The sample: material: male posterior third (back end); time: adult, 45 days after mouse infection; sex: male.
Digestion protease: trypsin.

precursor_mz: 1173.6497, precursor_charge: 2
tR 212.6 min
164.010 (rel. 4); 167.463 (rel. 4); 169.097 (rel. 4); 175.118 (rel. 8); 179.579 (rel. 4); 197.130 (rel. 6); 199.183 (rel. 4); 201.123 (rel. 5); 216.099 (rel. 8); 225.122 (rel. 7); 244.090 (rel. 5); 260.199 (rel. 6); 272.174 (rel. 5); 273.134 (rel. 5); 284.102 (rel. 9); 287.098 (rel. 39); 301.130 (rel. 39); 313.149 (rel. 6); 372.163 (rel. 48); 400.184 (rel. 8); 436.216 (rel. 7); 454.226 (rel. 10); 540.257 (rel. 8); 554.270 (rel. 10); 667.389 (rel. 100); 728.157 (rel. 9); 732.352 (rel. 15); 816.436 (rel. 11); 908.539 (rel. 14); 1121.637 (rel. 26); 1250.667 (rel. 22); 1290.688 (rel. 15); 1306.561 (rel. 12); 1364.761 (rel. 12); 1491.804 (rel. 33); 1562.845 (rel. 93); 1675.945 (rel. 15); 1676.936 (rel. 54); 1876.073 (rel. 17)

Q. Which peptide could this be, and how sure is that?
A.
1. NWAVSILAQLENVIQPNPALR - 0.99

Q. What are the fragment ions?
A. 169.097: internal PA; 175.118: y1+; 201.123: internal SI; 216.099: internal EN-CO; 244.090: internal EN; 273.134: a2+; 284.102: b2-NH3+; 301.130: b2+; 372.163: b3+; 540.257: b5-H2O+; 667.389: y6+; 908.539: y8+; 1121.637: y10+; 1250.667: y11+; 1491.804: y13+; 1562.845: y14+; 1675.945: y15+; 1876.073: y17+

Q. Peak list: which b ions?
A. b2 and b3.

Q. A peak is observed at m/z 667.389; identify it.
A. Ion: y6+. m/z: 667.389. Corresponds to the last 6 residues (PNPALR), charge 1+.

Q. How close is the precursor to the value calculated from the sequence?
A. The theoretical value, m/z 1173.6501, yields a relative error of -0.3 ppm.

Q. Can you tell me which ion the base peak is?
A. The peak at m/z 667.389 is y6+: the last 6 residues (PNPALR), charge 1+.